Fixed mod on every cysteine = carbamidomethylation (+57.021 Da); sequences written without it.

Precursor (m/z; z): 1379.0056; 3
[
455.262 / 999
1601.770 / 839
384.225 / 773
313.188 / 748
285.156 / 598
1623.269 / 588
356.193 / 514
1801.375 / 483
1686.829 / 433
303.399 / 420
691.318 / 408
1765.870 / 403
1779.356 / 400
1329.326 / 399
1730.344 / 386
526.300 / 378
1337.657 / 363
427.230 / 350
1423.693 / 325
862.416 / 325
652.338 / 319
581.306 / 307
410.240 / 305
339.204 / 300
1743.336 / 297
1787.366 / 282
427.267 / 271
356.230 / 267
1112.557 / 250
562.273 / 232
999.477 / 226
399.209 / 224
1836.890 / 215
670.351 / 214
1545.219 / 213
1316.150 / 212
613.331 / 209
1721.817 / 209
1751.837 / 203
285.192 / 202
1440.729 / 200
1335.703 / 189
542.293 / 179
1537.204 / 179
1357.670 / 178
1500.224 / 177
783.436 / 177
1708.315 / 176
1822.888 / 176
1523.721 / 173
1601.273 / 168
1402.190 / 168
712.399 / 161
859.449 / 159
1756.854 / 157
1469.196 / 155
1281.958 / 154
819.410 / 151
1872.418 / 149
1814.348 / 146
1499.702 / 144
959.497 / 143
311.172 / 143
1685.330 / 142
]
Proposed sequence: not identified
Observed mass: 4133.995 Da

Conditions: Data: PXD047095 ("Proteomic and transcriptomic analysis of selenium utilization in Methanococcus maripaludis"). The sample comes from Methanococcus maripaludis. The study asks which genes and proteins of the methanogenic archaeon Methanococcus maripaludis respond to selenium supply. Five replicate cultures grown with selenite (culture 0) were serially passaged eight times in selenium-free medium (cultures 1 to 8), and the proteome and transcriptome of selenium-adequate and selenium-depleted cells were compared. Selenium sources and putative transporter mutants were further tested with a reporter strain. The sample: strain: JJ (DSM 2067); genome: CP026606; material: cells; medium: McSe medium. Digestion was done with trypsin. For these measurements the instrument was Q Exactive and fragmentation was done by HCD.